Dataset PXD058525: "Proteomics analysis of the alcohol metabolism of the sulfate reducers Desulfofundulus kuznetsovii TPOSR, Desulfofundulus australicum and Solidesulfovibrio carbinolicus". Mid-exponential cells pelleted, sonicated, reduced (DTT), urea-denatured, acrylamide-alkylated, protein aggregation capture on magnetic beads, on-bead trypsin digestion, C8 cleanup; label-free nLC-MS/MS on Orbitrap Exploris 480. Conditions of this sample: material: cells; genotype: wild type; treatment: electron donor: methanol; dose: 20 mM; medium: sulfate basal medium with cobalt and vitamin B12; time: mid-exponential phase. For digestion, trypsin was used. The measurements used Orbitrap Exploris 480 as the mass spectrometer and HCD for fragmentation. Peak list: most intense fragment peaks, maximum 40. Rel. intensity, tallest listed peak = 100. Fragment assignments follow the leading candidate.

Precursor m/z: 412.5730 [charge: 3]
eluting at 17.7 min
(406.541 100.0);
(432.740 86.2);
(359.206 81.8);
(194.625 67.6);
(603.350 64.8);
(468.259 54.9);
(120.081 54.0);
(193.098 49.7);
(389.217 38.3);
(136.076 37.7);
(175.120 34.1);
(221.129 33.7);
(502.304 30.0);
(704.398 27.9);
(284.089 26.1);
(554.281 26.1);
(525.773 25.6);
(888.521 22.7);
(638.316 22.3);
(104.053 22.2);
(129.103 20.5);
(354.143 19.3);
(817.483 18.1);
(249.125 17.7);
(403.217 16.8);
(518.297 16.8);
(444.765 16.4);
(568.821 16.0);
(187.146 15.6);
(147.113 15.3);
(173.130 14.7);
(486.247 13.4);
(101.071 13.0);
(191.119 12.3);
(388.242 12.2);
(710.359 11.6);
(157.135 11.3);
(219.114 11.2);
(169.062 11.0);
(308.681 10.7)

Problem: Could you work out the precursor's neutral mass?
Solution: Mass (neutral) 1234.697 Da, computed as (m/z − 1.00728) × 3.

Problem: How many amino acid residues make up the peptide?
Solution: Number of residues: 11.

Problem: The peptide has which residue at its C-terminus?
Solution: Residue: lysine (K).

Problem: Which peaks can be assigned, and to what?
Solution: 147.113: y1 +K, 603.350: y5, 704.398: y6 +T, 817.483: y7 +L, 888.521: y8 +A, 444.765: y8^2, 518.297: y9^2 +F, 568.821: y10^2 +T, 129.103: y1-18, 173.130: a2, 101.071: Q immonium, 120.081: F immonium

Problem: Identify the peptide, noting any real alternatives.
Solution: VTFALTKEQAK (prob. 99%)